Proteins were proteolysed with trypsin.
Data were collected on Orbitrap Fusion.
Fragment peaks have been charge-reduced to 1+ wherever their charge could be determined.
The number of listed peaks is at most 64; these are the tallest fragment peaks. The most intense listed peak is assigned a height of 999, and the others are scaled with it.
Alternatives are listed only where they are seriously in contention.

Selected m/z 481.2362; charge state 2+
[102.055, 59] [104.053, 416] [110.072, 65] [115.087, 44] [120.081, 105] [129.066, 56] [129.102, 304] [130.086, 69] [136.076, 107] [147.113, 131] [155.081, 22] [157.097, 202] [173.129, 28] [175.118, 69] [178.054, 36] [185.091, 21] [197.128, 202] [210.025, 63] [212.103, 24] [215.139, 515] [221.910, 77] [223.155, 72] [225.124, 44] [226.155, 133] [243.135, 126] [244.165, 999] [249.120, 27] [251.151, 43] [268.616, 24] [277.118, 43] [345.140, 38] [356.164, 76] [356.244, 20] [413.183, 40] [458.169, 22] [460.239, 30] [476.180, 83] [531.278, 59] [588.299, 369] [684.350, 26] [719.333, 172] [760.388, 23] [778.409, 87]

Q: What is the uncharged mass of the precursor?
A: 960.458 Da; that is (m/z − 1.00728) times 2.

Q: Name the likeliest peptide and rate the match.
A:
- ELMGATDPK	almost certain

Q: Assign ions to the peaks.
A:
102.055	a1
104.053	Imm-M
129.066	GA internal
129.102	y1-H2O
130.086	y1-NH3
147.113	y1
215.139	a2
225.124	b2-H2O
226.155	y2-H2O
243.135	b2
244.165	y2
345.140	GATD internal
356.164	b3-H2O
413.183	b4-H2O
460.239	y4
531.278	y5
588.299	y6
719.333	y7